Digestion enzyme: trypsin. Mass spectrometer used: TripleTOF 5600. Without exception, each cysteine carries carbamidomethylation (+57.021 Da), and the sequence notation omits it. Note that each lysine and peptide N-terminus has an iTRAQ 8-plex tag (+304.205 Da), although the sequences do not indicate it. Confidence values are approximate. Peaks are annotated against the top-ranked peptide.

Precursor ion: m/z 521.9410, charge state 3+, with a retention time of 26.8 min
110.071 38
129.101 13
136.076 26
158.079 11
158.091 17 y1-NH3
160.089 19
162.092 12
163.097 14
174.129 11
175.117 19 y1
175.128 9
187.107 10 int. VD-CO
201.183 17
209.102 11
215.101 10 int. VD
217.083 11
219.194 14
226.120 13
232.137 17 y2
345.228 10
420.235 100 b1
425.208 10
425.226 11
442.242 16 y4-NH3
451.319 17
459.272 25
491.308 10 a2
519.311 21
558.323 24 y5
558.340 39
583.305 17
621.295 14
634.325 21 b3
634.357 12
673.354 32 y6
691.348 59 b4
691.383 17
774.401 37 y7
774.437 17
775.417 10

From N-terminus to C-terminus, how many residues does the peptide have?
Its length is 12 residues.

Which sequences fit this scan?
DVDGVTDVNLGR
P(correct): 90%

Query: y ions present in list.
y1, y2, y5, y6 and y7.

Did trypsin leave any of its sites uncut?
Missed sites: 0.

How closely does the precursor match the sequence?
theoretical_mz=521.9475; error=-12.5 ppm.

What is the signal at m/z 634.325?
m/z 634.325 represents b3, namely the first 3 residues (DVD), charge 1+.